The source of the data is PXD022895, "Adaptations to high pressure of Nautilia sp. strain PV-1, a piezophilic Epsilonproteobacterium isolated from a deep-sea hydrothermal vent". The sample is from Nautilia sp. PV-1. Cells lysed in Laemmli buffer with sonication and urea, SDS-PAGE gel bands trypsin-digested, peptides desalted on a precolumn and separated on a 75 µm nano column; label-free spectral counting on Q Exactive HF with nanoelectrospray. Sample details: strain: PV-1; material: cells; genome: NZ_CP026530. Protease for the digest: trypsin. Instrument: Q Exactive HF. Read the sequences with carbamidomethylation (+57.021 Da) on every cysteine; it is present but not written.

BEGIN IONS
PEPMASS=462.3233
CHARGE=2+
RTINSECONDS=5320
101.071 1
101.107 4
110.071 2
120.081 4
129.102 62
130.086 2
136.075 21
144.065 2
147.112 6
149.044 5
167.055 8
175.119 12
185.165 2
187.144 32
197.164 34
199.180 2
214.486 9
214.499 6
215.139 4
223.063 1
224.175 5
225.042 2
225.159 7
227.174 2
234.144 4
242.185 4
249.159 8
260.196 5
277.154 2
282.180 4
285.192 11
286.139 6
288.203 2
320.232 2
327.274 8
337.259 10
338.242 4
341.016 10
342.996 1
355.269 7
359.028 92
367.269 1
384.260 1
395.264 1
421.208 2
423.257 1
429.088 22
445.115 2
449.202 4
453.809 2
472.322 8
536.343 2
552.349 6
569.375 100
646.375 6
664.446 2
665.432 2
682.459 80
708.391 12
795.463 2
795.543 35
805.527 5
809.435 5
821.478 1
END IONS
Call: KILPALLR
Estimated probability: 99%
Other possibilities: nothing close
Mods: none; Precursor error: -0.8 ppm; Matched intensity: 44%; From protein: NADH-ubiquinone oxidoreductase 20 kDa subunit (NAMH_1422, B9L626); Location: 66-73
Explained peaks: y1 +R (175.119) | y2 +L (288.203) | y4 +AL (472.322) | y5 +P (569.375) | y5^2 (285.192) | y6 +L (682.459) | y7 +I (795.543) | b2 +KI (242.185) | b3 +L (355.269) | y3-17 (384.260) | y5-17 (552.349) | y6-17 (665.432) | b2-18 (224.175) | b2-17 (225.159) | b3-18 (337.259) | b3-17 (338.242) | a1 (101.107) | a3 (327.274) | precursor-17^2 (453.809) | int. IL-28 (199.180) | int. IL (227.174) | int. LPA (282.180) | int. ILPA (395.264)